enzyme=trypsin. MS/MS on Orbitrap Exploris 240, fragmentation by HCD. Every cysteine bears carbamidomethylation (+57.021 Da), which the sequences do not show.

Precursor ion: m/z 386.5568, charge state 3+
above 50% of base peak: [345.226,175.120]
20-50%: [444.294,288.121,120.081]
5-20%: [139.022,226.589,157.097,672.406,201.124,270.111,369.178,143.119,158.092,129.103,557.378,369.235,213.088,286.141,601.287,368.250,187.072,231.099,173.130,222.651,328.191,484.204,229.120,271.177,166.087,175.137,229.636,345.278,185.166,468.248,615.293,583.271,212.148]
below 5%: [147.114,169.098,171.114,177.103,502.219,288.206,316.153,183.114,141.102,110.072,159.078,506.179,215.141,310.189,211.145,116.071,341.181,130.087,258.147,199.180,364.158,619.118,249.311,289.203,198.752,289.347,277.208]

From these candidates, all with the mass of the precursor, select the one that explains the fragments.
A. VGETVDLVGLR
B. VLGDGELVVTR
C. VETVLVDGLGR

Answer: A

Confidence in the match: 99%
Marked peaks:
| m/z | ion |
|---|---|
| 129.10 | a2 |
| 143.12 | int GL-CO |
| 157.10 | b2 |
| 158.09 | y1-NH3 |
| 159.08 | int GE-CO |
| 171.11 | int GL |
| 173.13 | int TV-CO |
| 175.12 | y1 |
| 183.11 | int TV-H2O |
| 187.07 | int GE |
| 201.12 | int TV |
| 213.09 | int ET-H2O |
| 222.65 | y4++ |
| 229.12 | int DL |
| 231.10 | int ET |
| 258.15 | a3 |
| 270.11 | int GET-H2O |
| 271.18 | y2-NH3 |
| 286.14 | b3 |
| 288.12 | int GET |
| 288.21 | y2 |
| 316.15 | int TVD |
| 328.19 | y6-NH3++ |
| 345.23 | y3 |
| 369.18 | b4-H2O |
| 444.29 | y4 |
| 468.25 | b5-H2O |
| 557.38 | y5 |
| 583.27 | b6-H2O |
| 601.29 | b6 |
| 672.41 | y6 |